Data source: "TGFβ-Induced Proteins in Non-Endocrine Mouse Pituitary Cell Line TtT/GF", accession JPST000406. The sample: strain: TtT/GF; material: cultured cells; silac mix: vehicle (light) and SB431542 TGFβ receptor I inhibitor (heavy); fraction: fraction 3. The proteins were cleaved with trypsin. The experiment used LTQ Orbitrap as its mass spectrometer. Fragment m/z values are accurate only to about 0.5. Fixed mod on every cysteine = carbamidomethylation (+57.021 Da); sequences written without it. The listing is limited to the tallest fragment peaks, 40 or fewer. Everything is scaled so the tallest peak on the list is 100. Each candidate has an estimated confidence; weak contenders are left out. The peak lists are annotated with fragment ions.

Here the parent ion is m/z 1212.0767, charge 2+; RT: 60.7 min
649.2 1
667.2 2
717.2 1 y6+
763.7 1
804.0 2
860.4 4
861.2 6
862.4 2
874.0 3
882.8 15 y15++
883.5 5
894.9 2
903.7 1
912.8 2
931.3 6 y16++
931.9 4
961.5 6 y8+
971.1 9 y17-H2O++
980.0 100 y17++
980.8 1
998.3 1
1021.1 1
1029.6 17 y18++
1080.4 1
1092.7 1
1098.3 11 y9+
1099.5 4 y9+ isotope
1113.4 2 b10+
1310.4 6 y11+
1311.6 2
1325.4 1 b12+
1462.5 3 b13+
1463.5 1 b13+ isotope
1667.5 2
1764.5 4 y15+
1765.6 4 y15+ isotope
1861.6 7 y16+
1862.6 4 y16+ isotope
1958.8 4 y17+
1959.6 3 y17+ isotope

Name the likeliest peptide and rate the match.
SYDVPPPPMEPDHPFYSNISK[+6.0201]
Probability: 99%
Close rivals: none

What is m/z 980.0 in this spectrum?
That's y17++ at m/z 980.0, in other words the last 17 residues (PPPPMEPDHPFYSNISK), charge 2+.

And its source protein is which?
Phosphoglycerate mutase 1 (Pgam1, Q9DBJ1), residues 118 to 138.

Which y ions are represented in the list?
y6, y8, y9, y11, y15, y16, y17 and y18.